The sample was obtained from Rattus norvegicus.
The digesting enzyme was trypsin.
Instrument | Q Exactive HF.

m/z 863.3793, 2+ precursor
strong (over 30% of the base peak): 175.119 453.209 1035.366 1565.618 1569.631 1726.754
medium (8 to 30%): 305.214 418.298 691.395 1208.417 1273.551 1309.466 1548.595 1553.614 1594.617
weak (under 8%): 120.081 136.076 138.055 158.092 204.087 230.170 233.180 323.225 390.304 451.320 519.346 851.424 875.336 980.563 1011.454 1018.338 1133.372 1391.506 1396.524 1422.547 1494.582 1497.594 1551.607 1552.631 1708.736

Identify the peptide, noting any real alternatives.
- (tmtpro)-LTGDC(cam)C(cam)FDYDR	99%

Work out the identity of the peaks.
{"y1": 175.12, "y3": 453.21, "y6": 875.34, "y7": 1035.37, "b1": 418.30, "b2": 519.35, "b4": 691.40, "b5": 851.42, "b6": 1011.45, "b8": 1273.55, "y1-NH3": 158.09, "y7-NH3": 1018.34, "y8-NH3": 1133.37, "a1": 390.30, "immonium F": 120.08, "immonium Y": 136.08, "whole tag": 305.21}

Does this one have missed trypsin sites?
None were missed.

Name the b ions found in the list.
b1, b2, b4, b5, b6 and b8.